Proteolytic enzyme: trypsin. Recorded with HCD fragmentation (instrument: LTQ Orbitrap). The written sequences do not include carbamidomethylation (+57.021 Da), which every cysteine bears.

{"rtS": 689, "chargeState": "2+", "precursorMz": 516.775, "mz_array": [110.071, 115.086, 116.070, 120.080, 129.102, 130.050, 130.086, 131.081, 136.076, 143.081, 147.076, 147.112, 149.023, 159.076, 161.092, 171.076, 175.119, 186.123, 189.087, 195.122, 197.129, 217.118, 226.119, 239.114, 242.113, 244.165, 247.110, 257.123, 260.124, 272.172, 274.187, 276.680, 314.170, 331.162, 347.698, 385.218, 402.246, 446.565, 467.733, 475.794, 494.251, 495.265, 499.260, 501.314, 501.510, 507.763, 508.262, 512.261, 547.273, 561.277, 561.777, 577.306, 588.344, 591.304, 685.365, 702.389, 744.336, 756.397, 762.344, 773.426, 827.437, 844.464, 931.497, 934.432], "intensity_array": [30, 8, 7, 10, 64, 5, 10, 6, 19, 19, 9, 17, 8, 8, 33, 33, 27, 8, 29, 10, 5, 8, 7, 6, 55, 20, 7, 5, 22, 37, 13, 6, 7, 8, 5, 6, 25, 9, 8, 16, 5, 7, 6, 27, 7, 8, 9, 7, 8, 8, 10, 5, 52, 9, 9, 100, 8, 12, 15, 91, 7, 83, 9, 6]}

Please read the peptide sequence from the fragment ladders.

Precursor: m/z 516.775; charge: 2+; neutral mass: 1031.535 Da.

y ladder (C-terminus first), start = water + proton (19.018):
y1 175.119: +156.101 = R
y2 274.187: +99.068 = V
y3 402.246: +128.059 = Q
y4 501.314: +99.068 = V
y5 588.344: +87.030 = S
y6 702.389: +114.045 = N
y7 773.426: +71.037 = A
y8 844.464: +71.038 = A
y9 931.497: +87.033 = S
Going from the last y ion to the whole peptide (MH+): 101.05 = T

From the N-terminus, the b series, with one proton (1.007) as its origin:
b2 189.087: +188.080 = tentatively G + M, or S + T, order unknown
b3 260.124: +71.037 = A
b4 331.162: +71.038 = A

The assignment is TSAANSVQVR, and calculation gives its mass as 1031.536 Da.

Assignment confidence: 0.99
Fragment annotation:
int(AA-CO): 115.086
int(SA-CO): 131.081
int(AA): 143.081
int(SA): 159.076
a2: 161.092
b2-H2O: 171.076
y1: 175.119
b2: 189.087
b3-H2O: 242.113
int(AAN): 257.123
b3: 260.124
y2: 274.187
b4: 331.162
y3-NH3: 385.218
y3: 402.246
y4: 501.314
p-NH3²⁺: 508.262
y5: 588.344
y6-NH3: 685.365
y6: 702.389
y7-NH3: 756.397
y7: 773.426
y8-NH3: 827.437
y8: 844.464
y9: 931.497